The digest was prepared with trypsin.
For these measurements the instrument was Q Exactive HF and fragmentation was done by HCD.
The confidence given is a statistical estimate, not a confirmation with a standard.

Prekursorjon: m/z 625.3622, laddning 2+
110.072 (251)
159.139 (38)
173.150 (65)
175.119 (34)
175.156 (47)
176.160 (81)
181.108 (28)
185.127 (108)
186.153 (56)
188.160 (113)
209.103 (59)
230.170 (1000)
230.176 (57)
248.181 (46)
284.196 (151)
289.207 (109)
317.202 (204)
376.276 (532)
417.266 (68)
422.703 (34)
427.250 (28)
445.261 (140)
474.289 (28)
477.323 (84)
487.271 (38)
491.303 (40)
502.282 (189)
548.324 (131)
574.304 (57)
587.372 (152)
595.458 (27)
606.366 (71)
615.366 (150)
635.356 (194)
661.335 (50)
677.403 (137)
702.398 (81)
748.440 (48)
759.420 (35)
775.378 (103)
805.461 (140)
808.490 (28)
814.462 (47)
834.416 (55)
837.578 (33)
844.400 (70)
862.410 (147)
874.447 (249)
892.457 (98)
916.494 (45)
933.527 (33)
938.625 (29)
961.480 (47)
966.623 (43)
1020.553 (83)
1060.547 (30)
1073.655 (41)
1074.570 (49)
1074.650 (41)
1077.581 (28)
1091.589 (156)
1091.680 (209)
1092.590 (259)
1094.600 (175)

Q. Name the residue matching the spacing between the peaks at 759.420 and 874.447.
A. Subtraction gives 115.027, which matches the residue mass of aspartate (D) (115.027).

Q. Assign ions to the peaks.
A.
- intact tag, 230.170
- a1, 289.207
- b1, 317.202
- y1, 376.276
- a2, 417.266
- b2-H2O, 427.250
- b2, 445.261
- a3, 474.289
- y2, 491.303
- b3, 502.282
- y3, 548.324
- a4, 587.372
- b4, 615.366
- y4, 635.356
- b5, 702.398
- y5, 748.440
- b6, 759.420
- y6, 805.461
- b7, 874.447
- y7-NH3, 916.494
- y7, 933.527

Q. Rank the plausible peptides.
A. [+229.1629]-SQGLSGDK[+229.1629]
Confidence in the match: near certain
Not ruled out: -

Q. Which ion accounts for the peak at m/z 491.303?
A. The peak at m/z 491.303 comes from y2, that is, the last 2 residues (DK), charge 1+.

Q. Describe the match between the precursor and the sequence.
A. The error is +1.5 ppm, given a calculated m/z of 625.3613.

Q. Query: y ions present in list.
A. y1, y2, y3, y4, y5, y6 and y7.